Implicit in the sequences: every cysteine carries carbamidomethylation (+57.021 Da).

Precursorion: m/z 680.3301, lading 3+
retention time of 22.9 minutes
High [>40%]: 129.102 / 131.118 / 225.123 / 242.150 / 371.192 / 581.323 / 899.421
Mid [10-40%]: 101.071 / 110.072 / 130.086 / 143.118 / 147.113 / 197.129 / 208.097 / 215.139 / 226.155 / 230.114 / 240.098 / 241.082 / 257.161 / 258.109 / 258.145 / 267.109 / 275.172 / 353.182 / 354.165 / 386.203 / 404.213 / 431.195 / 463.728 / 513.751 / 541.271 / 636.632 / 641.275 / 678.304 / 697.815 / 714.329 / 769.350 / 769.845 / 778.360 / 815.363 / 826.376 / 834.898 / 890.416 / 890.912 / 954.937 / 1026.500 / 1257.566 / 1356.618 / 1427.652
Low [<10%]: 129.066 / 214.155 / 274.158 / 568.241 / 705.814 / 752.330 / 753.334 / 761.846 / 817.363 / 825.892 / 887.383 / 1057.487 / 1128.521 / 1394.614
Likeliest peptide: IQELQASQDERAEHEQK (99%)
Mods: none
Calculated mass: 2037.9716 Da
Mass error: -1.5 ppm
Intensity explained: 68%
Bond coverage: 10 of 16
Protein: Mitotic spindle assembly checkpoint protein MAD1 (Mad1l1, Q9WTX8)
Residues: 208-224
Neutral mass: 2037.968 Da
Fragment assignments:
m/z 147.11: y1 +K
m/z 275.17: y2 +Q
m/z 404.21: y3 +E
m/z 541.27: y4 +H
m/z 1026.50: y8
m/z 513.75: y8++
m/z 1356.62: y11 +SQD
m/z 1427.65: y12 +A
m/z 714.33: y12++
m/z 778.36: y13++ +Q
m/z 834.90: y14++ +L
m/z 899.42: y15++ +E
m/z 242.15: b2 +IQ
m/z 371.19: b3 +E
m/z 129.10: y1-H2O
m/z 130.09: y1-NH3
m/z 257.16: y2-H2O
m/z 258.15: y2-NH3
m/z 386.20: y3-H2O
m/z 705.81: y12-NH3++
m/z 769.35: y13-H2O++
m/z 769.85: y13-NH3++
m/z 825.89: y14-H2O++
m/z 890.42: y15-H2O++
m/z 890.91: y15-NH3++
m/z 954.94: y16-NH3++
m/z 225.12: b2-NH3
m/z 353.18: b3-H2O
m/z 354.17: b3-NH3
m/z 214.16: a2
m/z 230.11: int(QE-CO)
m/z 240.10: int(QE-H2O)
m/z 258.11: int(QE)
m/z 267.11: int(EH)
m/z 101.07: Imm-Q
m/z 110.07: Imm-H

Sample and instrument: The sample analysed here came from Mus musculus. Conditions of this sample: fraction: SAX fraction pH 11. Digestion was done with trypsin. Tandem mass spectra were obtained by HCD.